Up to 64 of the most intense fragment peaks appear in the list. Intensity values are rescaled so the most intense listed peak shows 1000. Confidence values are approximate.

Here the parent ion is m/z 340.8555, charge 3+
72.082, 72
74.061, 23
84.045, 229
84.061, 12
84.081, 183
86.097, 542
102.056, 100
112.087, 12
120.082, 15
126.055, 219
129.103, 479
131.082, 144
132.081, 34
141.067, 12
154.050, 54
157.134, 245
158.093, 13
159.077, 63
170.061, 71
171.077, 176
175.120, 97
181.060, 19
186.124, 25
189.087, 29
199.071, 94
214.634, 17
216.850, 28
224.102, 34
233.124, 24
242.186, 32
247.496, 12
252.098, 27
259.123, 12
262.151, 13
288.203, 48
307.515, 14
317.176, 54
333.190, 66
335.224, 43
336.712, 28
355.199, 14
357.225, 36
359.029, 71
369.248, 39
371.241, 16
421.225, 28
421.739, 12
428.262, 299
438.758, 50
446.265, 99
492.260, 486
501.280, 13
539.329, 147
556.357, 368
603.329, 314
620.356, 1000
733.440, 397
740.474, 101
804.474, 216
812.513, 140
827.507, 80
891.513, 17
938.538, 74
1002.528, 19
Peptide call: ESAIKGM(ox)IR (very high)
Calculated mass: 1019.5434 Da
Precursor error: +1.3 ppm
Protein match: Gamma-aminobutyric acid receptor subunit alpha-3 (GABRA3, P34903)
Position in protein: 482-490
Organism: Homo sapiens
Order not shown by the fragments: G6-M7
Fragment matches:
84.045,E-H2O immonium
84.081,K-NH3 immonium
86.097,L/I immonium
102.056,a1
112.087,R-NH3 immonium
131.082,internal-SA-CO
141.067,internal-SA-H2O
158.093,y1-NH3
159.077,internal-SA
175.120,y1
186.124,internal-KG
189.087,a2
199.071,b2-H2O
242.186,internal-IK
288.203,y2
371.241,y3-CH4SO
428.262,y4-CH4SO
446.265,y8²⁺
492.260,y4
556.357,y5-CH4SO
603.329,y5-NH3
620.356,y5
733.440,y6
740.474,y7-CH4SO
804.474,y7
827.507,y8-CH4SO
891.513,y8

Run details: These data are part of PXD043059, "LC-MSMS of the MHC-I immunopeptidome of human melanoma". The sample originates from Homo sapiens. Proteolytic digestion was not part of the sample preparation. The measurements were made on orbitrap.